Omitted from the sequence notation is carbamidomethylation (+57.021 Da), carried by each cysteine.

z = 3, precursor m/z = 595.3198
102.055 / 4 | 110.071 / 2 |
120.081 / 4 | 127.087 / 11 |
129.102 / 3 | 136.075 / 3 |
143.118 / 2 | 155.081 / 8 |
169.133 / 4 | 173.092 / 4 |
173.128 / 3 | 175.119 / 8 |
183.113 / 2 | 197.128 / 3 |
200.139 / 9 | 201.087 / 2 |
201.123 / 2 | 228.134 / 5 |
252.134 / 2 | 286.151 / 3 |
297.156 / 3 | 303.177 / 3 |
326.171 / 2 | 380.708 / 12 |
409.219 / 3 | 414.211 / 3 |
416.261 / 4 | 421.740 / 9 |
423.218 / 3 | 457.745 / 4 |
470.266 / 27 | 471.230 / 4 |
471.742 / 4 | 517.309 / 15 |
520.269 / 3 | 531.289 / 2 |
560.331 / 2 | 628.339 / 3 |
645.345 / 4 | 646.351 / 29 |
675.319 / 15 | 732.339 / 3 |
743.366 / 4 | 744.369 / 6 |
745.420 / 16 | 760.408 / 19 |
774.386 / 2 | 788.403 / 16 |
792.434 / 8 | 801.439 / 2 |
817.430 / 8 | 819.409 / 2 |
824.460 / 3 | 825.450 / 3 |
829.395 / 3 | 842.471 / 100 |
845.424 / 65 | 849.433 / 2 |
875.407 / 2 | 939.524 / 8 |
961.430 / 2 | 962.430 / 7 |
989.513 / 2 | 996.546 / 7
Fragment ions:
| m/z | ion |
|---|---|
| 175.119 | y1 |
| 303.177 | y2 |
| 416.261 | y3 |
| 517.309 | y4 |
| 646.351 | y5 |
| 745.420 | y6 |
| 842.471 | y7 |
| 421.740 | y7^2 |
| 939.524 | y8 |
| 470.266 | y8^2 |
| 996.546 | y9 |
| 792.434 | y14^2 |
| 201.087 | b2 |
| 471.230 | b4 |
| 675.319 | b6 |
| 788.403 | b7 |
| 845.424 | b8 |
| 423.218 | b8^2 |
| 471.742 | b9^2 |
| 520.269 | b10^2 |
| 286.151 | y2-17 |
| 628.339 | y5-18 |
| 824.460 | y7-18 |
| 825.450 | y7-17 |
| 414.211 | b8-18^2 |
| 173.092 | a2 |
| 760.408 | a7 |
| 817.430 | a8 |
| 127.087 | GP-28 internal |
| 155.081 | GP internal |
| 169.133 | PV-28 internal |
| 197.128 | PV internal |
| 228.134 | GIG internal |
| 252.134 | GPP internal |
| 326.171 | PVE internal |
| 102.055 | imm E |
| 120.081 | imm F |
Call: AENRFGIGPPVETIQR (confidence 99%)
Formula: C78H126N24O24
Monoisotopic mass: 1782.9377 Da
Explained intensity: 82%
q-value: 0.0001
From protein: Titin (TTN, Q8WZ42)
Location: 16914-16929
Observed mass: 1782.938 Da
Order not shown by the fragments: A1-E2, N3-R4, F5-G6

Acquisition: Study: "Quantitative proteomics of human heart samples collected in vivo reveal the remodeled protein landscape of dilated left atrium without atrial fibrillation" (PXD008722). The origin of the sample is Homo sapiens. Sample details: material: right atrium biopsy; clinical group: mitral valve regurgitation; fraction: 4. enzyme=trypsin. Instrument: Q Exactive (fragmentation by HCD).